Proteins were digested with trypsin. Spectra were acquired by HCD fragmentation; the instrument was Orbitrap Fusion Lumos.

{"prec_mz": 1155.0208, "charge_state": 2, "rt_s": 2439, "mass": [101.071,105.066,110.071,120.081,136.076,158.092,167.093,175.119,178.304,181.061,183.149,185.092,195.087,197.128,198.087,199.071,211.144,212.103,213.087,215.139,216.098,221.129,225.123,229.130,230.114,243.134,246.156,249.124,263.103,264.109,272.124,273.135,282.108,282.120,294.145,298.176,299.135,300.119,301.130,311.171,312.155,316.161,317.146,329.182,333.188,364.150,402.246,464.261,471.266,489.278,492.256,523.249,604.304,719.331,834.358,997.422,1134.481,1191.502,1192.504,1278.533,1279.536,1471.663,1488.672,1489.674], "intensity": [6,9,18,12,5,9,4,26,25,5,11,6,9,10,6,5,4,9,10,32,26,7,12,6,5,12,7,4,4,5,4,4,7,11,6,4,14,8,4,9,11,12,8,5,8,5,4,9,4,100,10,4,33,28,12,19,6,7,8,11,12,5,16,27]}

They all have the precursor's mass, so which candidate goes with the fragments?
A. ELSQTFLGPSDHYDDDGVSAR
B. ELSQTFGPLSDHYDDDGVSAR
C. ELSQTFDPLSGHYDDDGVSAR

C. The counts of b and y ions that match are 10 for A, 10 for B and 13 for C.

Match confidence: very strong, 99%
Peak labels: 175.119 -> y1+ | 246.156 -> y2+ | 333.188 -> y3+ | 489.278 -> y5+ | 604.304 -> y6+ | 719.331 -> y7+ | 834.358 -> y8+ | 997.422 -> y9+ | 1134.481 -> y10+ | 1191.502 -> y11+ | 1278.533 -> y12+ | 1488.672 -> y14+ | 243.134 -> b2+ | 158.092 -> y1-NH3+ | 229.130 -> y2-NH3+ | 316.161 -> y3-NH3+ | 471.266 -> y5-H2O+ | 225.123 -> b2-H2O+ | 312.155 -> b3-H2O+ | 215.139 -> a2+ | 167.093 -> int(GH-CO) | 183.149 -> int(PL-CO) | 185.092 -> int(DP-CO) | 195.087 -> int(GH) | 198.087 -> int(SQ-H2O) | 211.144 -> int(PL) | 212.103 -> int(QT-H2O) | 213.087 -> int(DP) | 216.098 -> int(SQ) | 221.129 -> int(TF-CO) | 230.114 -> int(QT) | 249.124 -> int(TF) | 263.103 -> int(FD) | 264.109 -> int(SGH-H2O) | 272.124 -> int(DGV) | 273.135 -> int(HY-CO) | 282.120 -> int(SGH) | 298.176 -> int(PLS) | 299.135 -> int(SQT-H2O) | 301.130 -> int(HY) | 311.171 -> int(LSQ-H2O) | 317.146 -> int(SQT) | 329.182 -> int(LSQ) | 364.150 -> int(TFD) | 492.256 -> int(PLSGH) | 101.071 -> immonium Q | 110.071 -> immonium H | 120.081 -> immonium F | 136.076 -> immonium Y | 1192.504 -> y11+ M+1 | 1279.536 -> y12+ M+1 | 1489.674 -> y14+ M+1